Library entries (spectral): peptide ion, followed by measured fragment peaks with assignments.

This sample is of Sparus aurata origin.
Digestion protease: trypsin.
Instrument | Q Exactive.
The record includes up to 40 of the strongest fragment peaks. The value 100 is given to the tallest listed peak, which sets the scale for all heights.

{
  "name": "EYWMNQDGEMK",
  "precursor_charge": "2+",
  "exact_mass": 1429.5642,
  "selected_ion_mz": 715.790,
  "mz": [101.071,102.055,104.053,110.071,120.080,129.102,130.086,136.075,147.112,159.091,173.128,175.118,185.091,187.085,200.138,201.122,226.081,226.154,243.107,244.091,244.164,247.106,265.117,278.152,293.111,461.179,464.213,579.239,642.390,652.304,821.341,952.381,959.443,971.445,1072.527,1138.463,1157.620,1184.609,1185.613,1187.608],
  "intensity": [17,21,12,25,26,60,24,46,57,100,24,19,12,12,12,24,10,20,10,10,84,15,37,12,12,16,17,11,15,21,31,34,15,12,26,11,26,13,45,10],
  "ann": ["imm. Q","a1","imm. M","","","y1-H2O","y1-NH3","imm. Y","y1","imm. W","","","","","","","","","int. NQ","int. QD","","","a2","y2","b2","b3-H2O","y4","y5","","","y7","y8","","","","y9","","","",""]
}
Match confidence: secure

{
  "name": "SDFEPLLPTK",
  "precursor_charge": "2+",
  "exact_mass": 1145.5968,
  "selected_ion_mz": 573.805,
  "mz": [84.045,84.081,86.097,87.055,101.071,102.055,104.053,110.071,120.080,129.102,130.086,136.075,147.112,157.060,157.133,173.128,175.071,175.118,183.148,187.143,199.107,201.122,203.065,211.143,219.148,247.143,248.159,249.122,260.196,277.117,303.201,304.164,334.719,345.212,350.133,458.295,466.264,668.431,696.355,900.441],
  "intensity": [8,15,38,3,6,8,6,8,100,15,7,12,16,5,4,3,5,6,3,3,3,3,8,6,40,9,3,6,3,8,4,3,5,27,5,5,4,18,3,19],
  "ann": ["imm. E-H2O","imm. K-NH3","imm. L/I","","","imm. E","","","imm. F","y1-H2O","y1-NH3","","y1","","","","a2","","int. PL-CO","","int. PT","","b2","int. PL","","","y2","int. FE-CO","","int. FE","","","y6²⁺","y3","b3","y4","","y6","",""]
}
Match confidence: secure

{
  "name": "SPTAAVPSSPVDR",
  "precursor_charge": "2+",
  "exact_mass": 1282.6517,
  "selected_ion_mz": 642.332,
  "mz": [101.071,102.055,129.065,129.102,141.101,146.092,147.112,157.096,169.096,175.118,185.091,187.143,201.086,239.112,240.096,268.127,286.138,311.133,322.185,339.164,341.180,357.174,410.201,428.211,499.284,509.268,527.279,565.270,607.321,632.271,696.309,757.379,825.351,856.447,927.483,954.391,998.519,1025.428,1099.568,1116.582],
  "intensity": [10,5,7,8,8,6,8,9,6,23,10,7,8,7,14,9,6,7,10,9,7,9,12,30,7,5,8,5,5,13,8,100,8,17,16,6,8,12,6,7],
  "ann": ["","","","","","","","a2","","y1","b2","","","","","b3-H2O","b3","","","b4-H2O","int. PTAA","b4","b5-H2O","b5","a6","b6-H2O","b6","","","","","y7","","y8","y9","","y10","","y11",""]
}
Match confidence: secure